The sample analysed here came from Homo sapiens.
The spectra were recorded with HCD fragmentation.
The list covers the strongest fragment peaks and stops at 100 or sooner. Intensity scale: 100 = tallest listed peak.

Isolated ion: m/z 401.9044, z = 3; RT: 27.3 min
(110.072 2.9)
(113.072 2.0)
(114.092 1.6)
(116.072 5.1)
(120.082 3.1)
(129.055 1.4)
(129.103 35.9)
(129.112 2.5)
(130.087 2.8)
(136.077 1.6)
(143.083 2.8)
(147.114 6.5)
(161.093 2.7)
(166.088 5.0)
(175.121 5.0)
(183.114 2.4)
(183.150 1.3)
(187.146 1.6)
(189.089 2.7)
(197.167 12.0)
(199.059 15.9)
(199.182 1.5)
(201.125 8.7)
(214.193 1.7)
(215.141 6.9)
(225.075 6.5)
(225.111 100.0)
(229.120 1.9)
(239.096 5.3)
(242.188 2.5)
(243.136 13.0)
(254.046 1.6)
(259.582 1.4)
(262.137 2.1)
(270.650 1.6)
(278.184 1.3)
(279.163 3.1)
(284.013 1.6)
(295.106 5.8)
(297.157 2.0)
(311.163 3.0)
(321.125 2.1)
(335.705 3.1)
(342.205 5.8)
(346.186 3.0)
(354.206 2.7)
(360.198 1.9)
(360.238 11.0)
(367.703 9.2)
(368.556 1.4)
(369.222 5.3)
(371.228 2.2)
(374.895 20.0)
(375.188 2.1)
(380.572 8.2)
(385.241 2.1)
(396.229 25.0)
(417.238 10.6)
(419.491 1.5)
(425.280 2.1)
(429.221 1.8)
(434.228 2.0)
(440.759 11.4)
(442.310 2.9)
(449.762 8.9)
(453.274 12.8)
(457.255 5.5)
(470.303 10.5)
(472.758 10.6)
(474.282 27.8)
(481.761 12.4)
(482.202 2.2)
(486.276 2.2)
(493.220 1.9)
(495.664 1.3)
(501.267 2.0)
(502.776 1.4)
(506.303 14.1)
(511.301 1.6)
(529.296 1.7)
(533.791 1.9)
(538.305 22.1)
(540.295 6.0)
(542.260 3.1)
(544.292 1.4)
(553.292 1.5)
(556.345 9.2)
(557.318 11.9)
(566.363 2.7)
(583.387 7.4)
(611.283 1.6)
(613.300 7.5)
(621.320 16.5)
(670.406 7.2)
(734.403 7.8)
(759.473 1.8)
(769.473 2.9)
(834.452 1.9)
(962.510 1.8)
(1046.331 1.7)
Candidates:
  KIEVLM[+15.9949]NGRK 0.99
Modified residues: oxidation on M6 | Elemental formula: C51H94N16O15S | Calculated monoisotopic mass: 1202.6805 Da | Precursor error: +9.0 ppm | Share of listed intensity explained: 49% | Cleavages seen: 8 of 9 | Observed mass: 1202.691 Da | Stretches of unproven order: G8-R9
Peak labels:
129.103	y1-H2O
474.282	y4
396.229	precursor-NH3+++
538.305	y9++
621.320	y5
506.303	y9-CH4SO++
453.274	b4-NH3
481.761	y8++
557.318	y5-CH4SO
360.238	y3
417.238	y7++
472.758	y8-H2O++
470.303	b4
367.703	y6++
449.762	y8-CH4SO++
380.572	precursor-CH4SO+++
734.403	y6
583.387	b5
670.406	y6-CH4SO
147.114	y1
342.205	internal IEV
457.255	y4-NH3
335.705	y6-CH4SO++
279.163	y5-CH4SO++
311.163	y5++
769.473	y7-CH4SO
130.087	y1-NH3
354.206	b3-NH3
566.363	b5-NH3
242.188	b2
371.228	b3
385.241	y7-CH4SO++
360.198	internal VLM[+15.9949]
962.510	y8
214.193	a2
529.296	b9++